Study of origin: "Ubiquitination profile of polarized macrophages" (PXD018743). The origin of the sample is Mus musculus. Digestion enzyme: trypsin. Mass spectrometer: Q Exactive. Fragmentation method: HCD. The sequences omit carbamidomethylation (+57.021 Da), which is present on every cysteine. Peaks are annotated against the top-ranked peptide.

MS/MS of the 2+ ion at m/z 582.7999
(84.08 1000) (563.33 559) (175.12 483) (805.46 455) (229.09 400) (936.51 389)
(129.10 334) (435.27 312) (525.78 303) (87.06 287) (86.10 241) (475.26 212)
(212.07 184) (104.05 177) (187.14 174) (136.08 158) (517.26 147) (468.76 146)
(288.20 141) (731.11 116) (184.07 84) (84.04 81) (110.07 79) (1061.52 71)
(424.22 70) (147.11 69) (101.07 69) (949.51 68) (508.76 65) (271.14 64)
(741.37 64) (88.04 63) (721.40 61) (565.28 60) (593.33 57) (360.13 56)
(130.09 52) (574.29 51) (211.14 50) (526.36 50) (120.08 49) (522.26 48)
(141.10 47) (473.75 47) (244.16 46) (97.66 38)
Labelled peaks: 175.12 y1, 288.20 y2, 435.27 y3, 563.33 y4, 805.46 y5, 936.51 y6, 468.76 y6(2+), 525.78 y7(2+), 229.09 b2, 360.13 b3, 517.26 y7-NH3(2+), 212.07 b2-NH3, 87.06 a1, 574.29 precursor-NH3(2+), 84.04 immonium Q-NH3, 86.10 immonium L/I, 101.07 immonium Q, 104.05 immonium M, 120.08 immonium F
Candidate: NNMK[GG]QFIR
Assignment confidence: 99%
Modifications: a diglycine remnant of ubiquitin on K4
Calculated mass: 1163.5870 Da
Explained intensity: 58%
Bonds covered: 7 of 7
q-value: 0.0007
Cleavage: one end was not made by the enzyme